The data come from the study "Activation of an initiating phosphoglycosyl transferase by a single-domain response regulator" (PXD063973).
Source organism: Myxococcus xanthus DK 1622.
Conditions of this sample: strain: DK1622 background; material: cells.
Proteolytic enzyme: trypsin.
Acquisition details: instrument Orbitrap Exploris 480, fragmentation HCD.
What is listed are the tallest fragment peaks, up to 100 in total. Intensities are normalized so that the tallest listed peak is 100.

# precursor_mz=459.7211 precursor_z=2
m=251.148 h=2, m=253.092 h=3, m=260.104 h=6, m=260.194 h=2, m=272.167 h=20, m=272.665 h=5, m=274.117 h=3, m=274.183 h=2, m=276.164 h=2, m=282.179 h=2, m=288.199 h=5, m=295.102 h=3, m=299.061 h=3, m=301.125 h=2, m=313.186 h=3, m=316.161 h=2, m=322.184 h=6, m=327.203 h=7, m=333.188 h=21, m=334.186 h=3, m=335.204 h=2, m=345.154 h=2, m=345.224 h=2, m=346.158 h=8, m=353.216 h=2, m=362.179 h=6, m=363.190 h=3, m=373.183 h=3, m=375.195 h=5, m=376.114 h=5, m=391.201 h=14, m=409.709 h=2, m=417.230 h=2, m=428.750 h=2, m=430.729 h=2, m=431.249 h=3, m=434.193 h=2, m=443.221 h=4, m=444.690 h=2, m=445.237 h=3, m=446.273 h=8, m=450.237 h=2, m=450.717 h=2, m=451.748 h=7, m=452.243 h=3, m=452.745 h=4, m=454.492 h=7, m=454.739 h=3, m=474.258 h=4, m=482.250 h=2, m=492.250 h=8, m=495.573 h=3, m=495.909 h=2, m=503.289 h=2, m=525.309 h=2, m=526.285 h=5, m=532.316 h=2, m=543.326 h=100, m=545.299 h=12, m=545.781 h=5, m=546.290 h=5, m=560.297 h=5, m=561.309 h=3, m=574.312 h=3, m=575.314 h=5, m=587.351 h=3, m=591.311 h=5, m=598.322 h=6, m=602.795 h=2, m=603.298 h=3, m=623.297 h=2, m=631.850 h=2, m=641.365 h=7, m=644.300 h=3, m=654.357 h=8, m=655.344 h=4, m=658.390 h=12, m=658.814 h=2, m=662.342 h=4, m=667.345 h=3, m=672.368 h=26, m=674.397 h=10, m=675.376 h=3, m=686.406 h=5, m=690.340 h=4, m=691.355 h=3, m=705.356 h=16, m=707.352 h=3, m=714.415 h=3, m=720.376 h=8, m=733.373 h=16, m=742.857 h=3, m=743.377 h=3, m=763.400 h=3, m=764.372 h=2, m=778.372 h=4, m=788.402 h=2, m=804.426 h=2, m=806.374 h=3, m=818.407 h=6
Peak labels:
ion	m/z
y2 +TR	276.164
y3 +G	333.188
y4 +I	446.273
y5 +P	543.326
y5²⁺	272.167
y6 +E	672.368
b3 +DME	376.114
y3-NH3	316.161
y5-H2O	525.309
y6-H2O	654.357
y6-NH3	655.344
prec-H2O²⁺	450.717
ID: DMEPIGTR
Confidence: 0.99
Competing matches: none in contention
PTMs: none | Intensity explained: 35% | Source protein: Large ribosomal subunit protein uL14 (rplN, Q1D765) | Location: 90-97